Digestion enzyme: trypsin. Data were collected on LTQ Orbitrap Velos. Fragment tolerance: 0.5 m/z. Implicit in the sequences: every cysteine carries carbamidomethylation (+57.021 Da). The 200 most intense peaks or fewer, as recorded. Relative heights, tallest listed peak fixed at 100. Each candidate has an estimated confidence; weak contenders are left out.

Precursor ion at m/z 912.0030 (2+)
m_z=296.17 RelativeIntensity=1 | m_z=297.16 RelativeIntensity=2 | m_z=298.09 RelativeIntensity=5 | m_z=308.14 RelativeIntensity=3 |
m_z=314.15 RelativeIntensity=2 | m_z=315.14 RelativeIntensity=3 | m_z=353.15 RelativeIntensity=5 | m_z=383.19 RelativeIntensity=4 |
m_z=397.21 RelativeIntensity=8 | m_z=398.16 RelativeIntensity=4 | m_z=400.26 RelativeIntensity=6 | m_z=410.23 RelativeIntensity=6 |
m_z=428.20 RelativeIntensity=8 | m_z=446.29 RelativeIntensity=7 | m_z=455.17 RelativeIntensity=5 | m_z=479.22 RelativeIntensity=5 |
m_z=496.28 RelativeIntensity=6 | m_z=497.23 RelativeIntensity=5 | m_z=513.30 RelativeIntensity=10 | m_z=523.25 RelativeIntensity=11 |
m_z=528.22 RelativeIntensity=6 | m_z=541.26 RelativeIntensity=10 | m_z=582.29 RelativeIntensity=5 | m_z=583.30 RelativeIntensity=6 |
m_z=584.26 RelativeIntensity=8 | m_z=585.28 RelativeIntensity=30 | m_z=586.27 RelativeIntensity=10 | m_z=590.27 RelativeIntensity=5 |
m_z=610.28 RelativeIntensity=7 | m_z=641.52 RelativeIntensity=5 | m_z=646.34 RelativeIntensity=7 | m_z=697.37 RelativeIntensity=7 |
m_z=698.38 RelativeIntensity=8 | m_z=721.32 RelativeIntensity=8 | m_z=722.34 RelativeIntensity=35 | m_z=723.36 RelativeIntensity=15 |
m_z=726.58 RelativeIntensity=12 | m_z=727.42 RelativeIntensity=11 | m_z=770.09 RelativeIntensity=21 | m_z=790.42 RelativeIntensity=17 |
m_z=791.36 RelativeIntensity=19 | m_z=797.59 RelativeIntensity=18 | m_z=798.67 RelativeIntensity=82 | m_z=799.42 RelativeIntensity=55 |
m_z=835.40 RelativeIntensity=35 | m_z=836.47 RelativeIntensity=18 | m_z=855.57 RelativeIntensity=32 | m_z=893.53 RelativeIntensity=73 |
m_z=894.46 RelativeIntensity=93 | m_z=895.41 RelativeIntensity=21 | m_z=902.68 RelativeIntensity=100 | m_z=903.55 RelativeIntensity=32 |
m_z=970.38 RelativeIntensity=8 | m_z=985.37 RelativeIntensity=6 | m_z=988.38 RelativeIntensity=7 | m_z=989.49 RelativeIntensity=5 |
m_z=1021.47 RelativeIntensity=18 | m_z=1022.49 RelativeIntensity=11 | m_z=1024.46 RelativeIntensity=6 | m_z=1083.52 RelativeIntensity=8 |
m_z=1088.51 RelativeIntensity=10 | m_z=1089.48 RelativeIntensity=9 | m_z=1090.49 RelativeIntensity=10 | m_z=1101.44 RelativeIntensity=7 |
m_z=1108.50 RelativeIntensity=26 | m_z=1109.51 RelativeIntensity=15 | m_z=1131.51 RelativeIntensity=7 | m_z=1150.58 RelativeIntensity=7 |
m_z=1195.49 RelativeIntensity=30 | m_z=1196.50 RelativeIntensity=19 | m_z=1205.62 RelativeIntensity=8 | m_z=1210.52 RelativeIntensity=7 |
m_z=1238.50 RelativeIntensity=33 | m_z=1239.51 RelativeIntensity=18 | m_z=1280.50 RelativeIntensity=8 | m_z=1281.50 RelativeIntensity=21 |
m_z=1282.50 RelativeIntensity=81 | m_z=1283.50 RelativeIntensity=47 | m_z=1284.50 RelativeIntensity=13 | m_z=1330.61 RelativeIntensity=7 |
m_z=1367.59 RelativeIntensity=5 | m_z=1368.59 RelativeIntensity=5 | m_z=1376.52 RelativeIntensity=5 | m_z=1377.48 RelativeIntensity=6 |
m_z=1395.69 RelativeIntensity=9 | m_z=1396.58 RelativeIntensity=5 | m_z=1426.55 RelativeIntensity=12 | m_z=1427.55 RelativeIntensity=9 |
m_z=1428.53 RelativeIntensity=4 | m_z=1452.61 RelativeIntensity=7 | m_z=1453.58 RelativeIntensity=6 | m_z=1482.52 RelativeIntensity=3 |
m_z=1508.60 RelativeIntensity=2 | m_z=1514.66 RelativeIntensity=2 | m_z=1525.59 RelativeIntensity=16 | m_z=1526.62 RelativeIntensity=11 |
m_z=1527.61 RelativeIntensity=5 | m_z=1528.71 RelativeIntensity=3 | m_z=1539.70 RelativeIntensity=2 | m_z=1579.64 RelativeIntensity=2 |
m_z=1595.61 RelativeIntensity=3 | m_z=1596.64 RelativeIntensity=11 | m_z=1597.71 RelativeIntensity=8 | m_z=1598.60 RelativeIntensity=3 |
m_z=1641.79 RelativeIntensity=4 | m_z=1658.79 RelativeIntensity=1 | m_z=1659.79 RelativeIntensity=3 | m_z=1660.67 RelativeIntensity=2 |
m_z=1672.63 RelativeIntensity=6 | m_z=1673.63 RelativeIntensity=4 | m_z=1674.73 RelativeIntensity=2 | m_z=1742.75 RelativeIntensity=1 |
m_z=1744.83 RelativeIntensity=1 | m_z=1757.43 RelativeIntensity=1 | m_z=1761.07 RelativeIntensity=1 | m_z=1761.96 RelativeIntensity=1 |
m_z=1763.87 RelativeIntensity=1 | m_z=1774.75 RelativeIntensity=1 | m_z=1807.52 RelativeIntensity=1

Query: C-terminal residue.
K (lysine).

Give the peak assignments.
298.09 [y(2) +FK[+4.0251]] | 397.21 [y(3) +V] | 528.22 [y(4) +M] | 585.28 [y(5) +G] | 722.34 [y(6) +H] | 835.40 [y(7) +L] | 1021.47 [y(9) +SV] | 1108.50 [y(10) +S] | 1195.49 [y(11) +S] | 1282.50 [y(12) +S] | 1395.69 [y(13) +I] | 698.38 [y(13)(2+)] | 1452.61 [y(14) +G] | 1539.70 [y(15) +S] | 1596.64 [y(16) +G] | 798.67 [y(16)(2+)] | 855.57 [y(17)(2+) +L] | 428.20 [b(5)] | 541.26 [b(6) +I] | 988.38 [b(11)] | 1101.44 [b(12) +L] | 1238.50 [b(13) +H] | 1426.55 [b(15) +GM] | 1525.59 [b(16) +V] | 1672.63 [b(17) +F] | 1090.49 [y(10)-18] | 353.15 [b(4)-18] | 410.23 [b(5)-18] | 523.25 [b(6)-18] | 610.28 [b(7)-18] | 697.37 [b(8)-18] | 970.38 [b(11)-18] | 1083.52 [b(12)-18] | 400.26 [a(5)] | 513.30 [a(6)] | 902.68 [p-18(2+)] | 586.27 [y(5)+i] | 723.36 [y(6)+i] | 836.47 [y(7)+i] | 989.49 [b(11)+i] | 1022.49 [y(9)+i] | 1109.51 [y(10)+i] | 1196.50 [y(11)+i] | 1239.51 [b(13)+i] | 1283.50 [y(12)+i] | 1396.58 [y(13)+i] | 1427.55 [b(15)+i] | 1453.58 [y(14)+i] | 1526.62 [b(16)+i] | 1597.71 [y(16)+i] | 1673.63 [b(17)+i]

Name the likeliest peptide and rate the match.
ILGSGISSSSVLHGMVFK[+4.0251] 99%

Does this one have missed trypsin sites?
Missed sites: 0.

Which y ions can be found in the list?
y2, y3, y4, y5, y6, y7, y9, y10, y11, y12, y13, y14, y15, y16 and y17.